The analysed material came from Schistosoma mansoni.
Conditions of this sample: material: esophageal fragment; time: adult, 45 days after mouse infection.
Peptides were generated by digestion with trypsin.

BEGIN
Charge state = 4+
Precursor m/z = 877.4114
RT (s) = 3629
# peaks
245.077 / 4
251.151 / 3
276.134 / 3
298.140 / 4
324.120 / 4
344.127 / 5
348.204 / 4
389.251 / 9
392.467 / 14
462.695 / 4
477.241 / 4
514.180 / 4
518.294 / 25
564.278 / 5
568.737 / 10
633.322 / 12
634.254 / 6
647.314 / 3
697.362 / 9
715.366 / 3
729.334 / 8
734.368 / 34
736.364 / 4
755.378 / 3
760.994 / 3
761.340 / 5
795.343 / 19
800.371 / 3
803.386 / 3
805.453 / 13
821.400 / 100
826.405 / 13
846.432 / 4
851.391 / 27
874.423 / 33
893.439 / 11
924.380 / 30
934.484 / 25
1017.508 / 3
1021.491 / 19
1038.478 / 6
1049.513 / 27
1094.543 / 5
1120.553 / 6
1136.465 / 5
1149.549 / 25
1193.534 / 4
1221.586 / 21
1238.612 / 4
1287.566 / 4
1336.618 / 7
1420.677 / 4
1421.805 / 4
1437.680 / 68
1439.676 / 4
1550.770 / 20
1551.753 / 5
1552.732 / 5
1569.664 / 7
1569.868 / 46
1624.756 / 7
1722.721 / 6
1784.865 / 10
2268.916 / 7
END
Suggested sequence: KRS[Phospho]DIDEPDMLNIDPHITDTADISTDELTR, probability 85%
PTMs: phosphorylation on S3; Precursor error: +7.0 ppm; Bond coverage: 17 of 29; Order taken from the database: K1-D6, P8-D9, L11-D14, P15-H16, L28-R30
Fragment matches: 245.077 internal-DE, 251.151 internal-HI, 344.127 internal-PDM, 348.204 internal-PHI, 389.251 y3+, 462.695 b7++, 518.294 y4+, 564.278 internal-PHITD, 568.737 b9++, 633.322 y5+, 634.254 b10++, 697.362 b6-H3PO4+, 734.368 y6+, 755.378 b13-H3PO4++, 795.343 b6+, 803.386 y7-H2O+, 821.400 y7+, 826.405 b7-H3PO4+, 924.380 b7+, 934.484 y8+, 1038.478 b9-H3PO4+, 1049.513 y9+, 1120.553 y10+, 1136.465 b9+, 1221.586 y11+, 1336.618 y12+, 1437.680 y13+, 1550.770 y14+, 1624.756 b14-H3PO4+, 1722.721 b14+, 1784.865 y16+